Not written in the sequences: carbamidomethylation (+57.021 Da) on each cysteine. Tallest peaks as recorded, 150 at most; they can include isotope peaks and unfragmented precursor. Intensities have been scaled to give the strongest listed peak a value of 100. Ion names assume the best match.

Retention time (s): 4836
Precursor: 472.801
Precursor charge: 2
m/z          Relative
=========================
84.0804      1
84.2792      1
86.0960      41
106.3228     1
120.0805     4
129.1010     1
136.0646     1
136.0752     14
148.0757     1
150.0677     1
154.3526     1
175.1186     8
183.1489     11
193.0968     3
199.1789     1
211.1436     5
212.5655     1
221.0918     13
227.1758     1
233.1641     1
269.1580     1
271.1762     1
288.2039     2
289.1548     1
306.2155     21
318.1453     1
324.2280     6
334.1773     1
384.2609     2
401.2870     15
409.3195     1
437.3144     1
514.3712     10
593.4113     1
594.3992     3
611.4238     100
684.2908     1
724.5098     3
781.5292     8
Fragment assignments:
  175.12 y1
  288.20 y2
  401.29 y3
  514.37 y4
  611.42 y5
  306.22 y5 2+
  724.51 y6
  781.53 y7
  221.09 b2
  334.18 b3
  271.18 y2-NH3
  384.26 y3-NH3
  594.40 y5-NH3
  193.10 a2
  183.15 int(IP-CO)
  199.18 int(IL-CO)
  211.14 int(IP)
  227.18 int(IL)
  324.23 int(IPI)
  437.31 int(IPIL)
  86.10 immonium L/I
  136.08 immonium Y
Peptide call: YGIPILIR
Confidence in the match: very high, 99%
Could also be: none
Chemical formula: C46H77N11O10
Explained intensity: 94%
Source protein: Bifunctional aspartokinase/homoserine dehydrogenase 1 (KIW84_071920, A0A9D4ZWH6)
Location: 361-368
Precursor neutral mass: 943.587 Da

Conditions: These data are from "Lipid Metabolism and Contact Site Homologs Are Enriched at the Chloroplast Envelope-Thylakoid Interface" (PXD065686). The analysed material came from Lathyrus oleraceus. Sample details: material: chloroplast membrane fraction; extract: sucrose gradient membrane fraction, in-gel tryptic digest. Digestion protease: trypsin. These spectra were measured on Orbitrap Eclipse.